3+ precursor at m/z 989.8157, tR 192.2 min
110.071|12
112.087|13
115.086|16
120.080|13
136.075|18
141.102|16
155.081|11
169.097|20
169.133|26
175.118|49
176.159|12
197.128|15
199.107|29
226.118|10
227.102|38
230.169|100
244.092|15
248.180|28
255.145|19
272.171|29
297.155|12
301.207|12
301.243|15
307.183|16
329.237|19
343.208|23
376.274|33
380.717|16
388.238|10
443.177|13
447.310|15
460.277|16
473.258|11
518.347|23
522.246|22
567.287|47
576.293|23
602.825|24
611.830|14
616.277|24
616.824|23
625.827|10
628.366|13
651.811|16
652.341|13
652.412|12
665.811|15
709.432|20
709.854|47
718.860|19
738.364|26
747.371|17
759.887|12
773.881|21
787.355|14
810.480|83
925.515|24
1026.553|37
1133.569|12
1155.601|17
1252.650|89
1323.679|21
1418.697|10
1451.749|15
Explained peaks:
112.087 R-NH3 immonium
120.080 F immonium
141.102 int AP-CO
155.081 int GP
169.097 int AP
175.118 y(1)
199.107 int PE-CO
227.102 int PE
230.169 whole tag
244.092 int ADG
255.145 y(2)-NH3
272.171 y(2)
297.155 int GAAP
307.183 b(4)-H3PO4++
343.208 y(3)
380.717 b(5)-H3PO4++
388.238 b(2)
443.177 int PETD
473.258 b(7)-H3PO4++
522.246 b(7)++
567.287 b(9)-H3PO4++
616.277 b(9)++
616.824 b(10)-H3PO4++
652.341 b(11)-H3PO4++
652.412 y(6)
665.811 b(10)++
709.432 y(7)
709.854 b(12)-H3PO4++
738.364 b(13)-H3PO4++
773.881 b(14)-H3PO4++
787.355 b(13)++
810.480 y(8)
925.515 y(9)
1026.553 y(10)
1133.569 b(9)-H3PO4
1155.601 y(11)
1252.650 y(12)
1323.679 y(13)
1418.697 b(12)-H3PO4
1451.749 y(15)
Possible sequences:
* [TMT6plex]-SARS[Phospho]FANMGVADGAAPETDTGPLVAPR: 90%
* [TMT6plex]-S[Phospho]ARSFANMGVADGAAPETDTGPLVAPR: 5%
Modifications: a TMT 6/10/11-plex tag on the N-terminus and phosphorylation on S4 | Chemical formula: C120[13C]4H201N35[15N]O44PS | Calculated mass: 2966.4160 Da | Precursor error: +3.1 ppm | Share of listed intensity explained: 71% | Backbone bonds with an ion: 17 of 26 | Taxon: Chlamydomonas reinhardtii | Order taken from the database: S1-A2, R3-N7, M8-G9, A11-D12, P22-V24

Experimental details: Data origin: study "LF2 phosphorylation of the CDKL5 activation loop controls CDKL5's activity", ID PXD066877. Source organism: Chlamydomonas reinhardtii. Conditions of this sample: method: TMT 6-plex, Q Exactive Plus. Protein cleavage by trypsin. Fragmentation = HCD.